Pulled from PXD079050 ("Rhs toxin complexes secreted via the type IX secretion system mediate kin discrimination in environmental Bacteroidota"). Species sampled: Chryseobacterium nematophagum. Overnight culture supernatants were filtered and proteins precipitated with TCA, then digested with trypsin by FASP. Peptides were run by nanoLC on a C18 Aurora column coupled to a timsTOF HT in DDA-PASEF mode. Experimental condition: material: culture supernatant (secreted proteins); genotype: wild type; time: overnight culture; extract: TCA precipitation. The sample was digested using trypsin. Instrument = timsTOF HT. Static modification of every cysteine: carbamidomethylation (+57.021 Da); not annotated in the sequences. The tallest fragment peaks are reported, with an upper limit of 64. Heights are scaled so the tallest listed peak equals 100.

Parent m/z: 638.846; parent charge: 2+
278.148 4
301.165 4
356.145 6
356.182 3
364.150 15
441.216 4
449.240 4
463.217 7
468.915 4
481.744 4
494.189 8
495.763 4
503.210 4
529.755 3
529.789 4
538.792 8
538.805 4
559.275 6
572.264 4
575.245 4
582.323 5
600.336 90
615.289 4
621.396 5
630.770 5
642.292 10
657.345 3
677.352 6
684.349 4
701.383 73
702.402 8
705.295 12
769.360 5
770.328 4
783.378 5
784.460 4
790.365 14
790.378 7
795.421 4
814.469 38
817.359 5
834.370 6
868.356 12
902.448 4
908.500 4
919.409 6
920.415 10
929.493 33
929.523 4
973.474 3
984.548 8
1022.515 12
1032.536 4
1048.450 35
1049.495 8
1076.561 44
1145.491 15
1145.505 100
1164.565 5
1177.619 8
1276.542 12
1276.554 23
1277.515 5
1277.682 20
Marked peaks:
  600.336 y5
  701.383 y6
  814.469 y7
  929.493 y8
  1076.561 y9
  538.792 y9++
  1177.619 y10
  463.217 b4
  677.352 b6
  582.323 y5-H2O
  684.349 y6-NH3
  364.150 int TFD
Interpretation: VTFDITPENLK
Estimated confidence: near certain
PTMs: none
Formula: C58H93N13O19
Backbone bonds with an ion: 6 of 10
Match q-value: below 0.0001
From protein: Periplasmic beta-glucosidase (bglX, A0A3M7L6Z4)
Taxon: Chryseobacterium nematophagum
Neutral mass: 1275.677 Da
Order taken from the database: P7-K11
Probably mixed in: MPEEFAMYMK, 2+, precursor 638.78. Ions: y3 441.216, b6 705.295, y6 790.365, y7 919.409, y8 1048.450, y9 1145.505